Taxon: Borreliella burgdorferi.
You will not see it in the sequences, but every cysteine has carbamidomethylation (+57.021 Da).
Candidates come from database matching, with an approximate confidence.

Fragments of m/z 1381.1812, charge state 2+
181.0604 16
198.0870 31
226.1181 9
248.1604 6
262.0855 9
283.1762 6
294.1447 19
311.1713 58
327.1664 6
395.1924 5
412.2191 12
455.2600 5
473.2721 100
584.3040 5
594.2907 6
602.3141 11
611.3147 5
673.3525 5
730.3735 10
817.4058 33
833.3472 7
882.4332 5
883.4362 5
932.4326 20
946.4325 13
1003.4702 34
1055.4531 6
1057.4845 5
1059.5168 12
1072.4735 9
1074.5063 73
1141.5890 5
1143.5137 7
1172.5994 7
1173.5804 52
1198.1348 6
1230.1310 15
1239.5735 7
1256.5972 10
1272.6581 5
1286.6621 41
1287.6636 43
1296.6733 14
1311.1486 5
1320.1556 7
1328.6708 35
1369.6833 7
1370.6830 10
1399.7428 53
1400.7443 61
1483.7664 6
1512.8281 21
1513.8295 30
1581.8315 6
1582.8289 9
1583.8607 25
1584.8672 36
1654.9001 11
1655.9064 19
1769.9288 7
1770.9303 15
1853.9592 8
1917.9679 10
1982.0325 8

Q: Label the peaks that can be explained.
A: 473.27 -> y4; 1074.51 -> y11; 1400.74 -> y14 M+1; 1399.74 -> y14; 1173.58 -> y12; 1287.66 -> y13 M+1; 1286.66 -> y13; 1584.87 -> y16 M+1; 1003.47 -> y10; 817.41 -> y8; 1513.83 -> y15 M+1; 1583.86 -> y16; 1512.83 -> y15; 932.43 -> y9; 1655.91 -> y17 M+1; 1654.90 -> y17; 602.31 -> y5; 730.37 -> y7; 226.12 -> PQ internal; 1769.93 -> y18; 327.17 -> PQT internal; 248.16 -> y2; 1057.48 -> y11-NH3; 673.35 -> y6; 584.30 -> y5-H2O; 455.26 -> y4-H2O

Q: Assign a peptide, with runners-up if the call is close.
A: [+42.0106]-NM[+15.9949]ITGAAQM[+15.9949]DAAILLVAADSGAEPQTK (90%)

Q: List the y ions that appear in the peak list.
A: y2, y4, y5, y6, y7, y8, y9, y10, y11, y12, y13, y14, y15, y16, y17 and y18.

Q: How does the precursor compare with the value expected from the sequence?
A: That is an error of +6.1 ppm, since the calculated m/z is 1381.1728.

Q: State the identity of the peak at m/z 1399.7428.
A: Ion: y14. m/z: 1399.7428. Corresponds to the last 14 residues (LLVAADSGAEPQTK), charge 1+.